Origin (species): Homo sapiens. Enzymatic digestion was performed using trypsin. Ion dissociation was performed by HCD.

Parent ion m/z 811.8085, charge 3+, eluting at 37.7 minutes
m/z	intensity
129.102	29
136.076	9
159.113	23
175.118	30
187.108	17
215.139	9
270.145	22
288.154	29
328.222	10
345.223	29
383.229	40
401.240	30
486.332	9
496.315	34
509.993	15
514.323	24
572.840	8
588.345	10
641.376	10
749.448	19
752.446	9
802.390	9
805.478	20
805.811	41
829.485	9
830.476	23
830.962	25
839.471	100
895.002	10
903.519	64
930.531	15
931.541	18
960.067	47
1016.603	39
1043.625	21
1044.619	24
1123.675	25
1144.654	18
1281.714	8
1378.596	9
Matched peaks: y1 +R at 175.118, y3 +AV at 345.223, y5 +KD at 588.345, y7 +QI at 829.485, y8 +T at 930.531, y9 +L at 1043.625, y10 +T at 1144.654, y10++ at 572.840, y11 +H at 1281.714, y11++ at 641.376, y15++ at 839.471, y16++ +K at 903.519, y17++ +I at 960.067, y18++ +L at 1016.603, y20++ +TL at 1123.675, y20+++ at 749.448, b2 +SV at 187.108, b3 +T at 288.154, b4 +L at 401.240, b5 +L at 514.323, b19++ at 1044.619, y15-H2O++ at 830.476, y15-NH3++ at 830.962, y16-NH3++ at 895.002, b3-H2O at 270.145, b4-H2O at 383.229, b5-H2O at 496.315, a2 at 159.113, p-H2O+++ at 805.478, p-NH3+++ at 805.811, internal TL at 215.139, internal TLL at 328.222, y8 iso1 at 931.541
Top hit: SVTLLIKGPNKHTLTQIKDAVR via the M+1 peak
Confidence in the match: 90%
Not ruled out: -
Monoisotopic mass: 2431.4275 Da; Intensity explained: 90%; Protein match: T-complex protein 1 subunit zeta (CCT6A, P40227); Position in protein: 371-392; Species: Homo sapiens; Measured neutral mass: 2432.404 Da (M+1 peak); Residues whose order the peaks leave open: S1-V2, G8-K11, Q16-I17, K18-D19, A20-V21